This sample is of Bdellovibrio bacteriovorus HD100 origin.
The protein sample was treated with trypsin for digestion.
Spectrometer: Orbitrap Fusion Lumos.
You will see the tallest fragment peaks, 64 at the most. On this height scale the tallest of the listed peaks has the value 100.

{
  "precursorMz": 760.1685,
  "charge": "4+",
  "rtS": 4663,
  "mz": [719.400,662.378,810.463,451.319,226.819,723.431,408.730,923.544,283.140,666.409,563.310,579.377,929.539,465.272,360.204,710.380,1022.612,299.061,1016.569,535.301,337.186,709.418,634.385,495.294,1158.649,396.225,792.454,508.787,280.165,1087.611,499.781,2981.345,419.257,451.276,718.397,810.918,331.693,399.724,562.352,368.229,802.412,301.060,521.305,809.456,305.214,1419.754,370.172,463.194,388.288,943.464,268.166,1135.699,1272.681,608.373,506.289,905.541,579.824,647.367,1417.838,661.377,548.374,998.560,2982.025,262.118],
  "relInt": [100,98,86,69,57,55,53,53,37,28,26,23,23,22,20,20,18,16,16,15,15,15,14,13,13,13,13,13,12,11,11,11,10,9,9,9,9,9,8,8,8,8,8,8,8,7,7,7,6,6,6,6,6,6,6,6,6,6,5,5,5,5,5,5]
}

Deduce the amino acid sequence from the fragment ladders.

Precursor at m/z 760.1685 and 4+, hence neutral mass 3036.645 Da.

Series: y; read from: C-terminus; start: water plus a proton (19.018):
y1 451.319: +432.301 = K(+304.21)
y2 579.377: +128.058 = Q
y3 666.409: +87.032 = S
y4 723.431: +57.022 = G
y5 810.463: +87.032 = S
y6 923.544: +113.081 = L/I
y7 1022.612: +99.068 = V
y8 1135.699: +113.087 = L/I
y ion 1417.838: +282.139 = a gap that this step does not resolve
Delta (MH+ - last y): 1619.81 = a gap that this step does not resolve

b series read N-terminus first; origin at a proton (1.007):
b1 419.257: +418.250 = N with the terminal +304.21
b2 506.289: +87.032 = S
b3 563.310: +57.021 = G
b4 662.378: +99.068 = V
b5 719.400: +57.022 = G
b7 929.539: +210.139 = a gap that fits L/I + P (order open)
b8 1016.569: +87.030 = S
b9 1087.611: +71.042 = A
b10 1158.649: +71.038 = A
b11 1272.681: +114.032 = N
b12 1419.754: +147.073 = F

From b 1419.754, y 1417.838 and the neutral mass: 201.07 = a gap that fits N + S (order open)

Putting the steps together: [TMTpro]-NSGVG{210.139}SAANF{201.07}{282.139}LVLSGSQK[TMTpro]. This is not a full sequence. Mass does not tell L from I, so L stands for either.

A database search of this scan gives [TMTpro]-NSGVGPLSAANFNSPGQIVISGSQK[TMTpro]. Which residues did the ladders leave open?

PL weighs 210.137, for the gap of 210.139.
NS weighs 201.075, for the gap of 201.07.
PGQ weighs 282.133, for the gap of 282.139.
Calculated mass 3036.649 Da; observed 3036.645 Da.

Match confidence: 99%
Fragment assignments: 719.400 -> b5 | 662.378 -> b4 | 810.463 -> y5 | 451.319 -> y1 | 723.431 -> y4 | 923.544 -> y6 | 283.140 -> internal-PGQ | 666.409 -> y3 | 563.310 -> b3 | 579.377 -> y2 | 929.539 -> b7 | 1022.612 -> y7 | 1016.569 -> b8 | 709.418 -> y11 2+ | 634.385 -> a4 | 495.294 -> internal-PGQIV | 1158.649 -> b10 | 396.225 -> internal-PGQI | 792.454 -> y5-H2O | 1087.611 -> b9 | 419.257 -> b1 | 562.352 -> y2-NH3 | 305.214 -> tag ion | 1419.754 -> b12 | 370.172 -> internal-SPGQ | 463.194 -> internal-NFNS | 268.166 -> internal-GPL | 1135.699 -> y8 | 1272.681 -> b11 | 608.373 -> internal-PGQIVI | 506.289 -> b2 | 905.541 -> y6-H2O | 1417.838 -> y11 | 998.560 -> b8-H2O | 262.118 -> internal-NF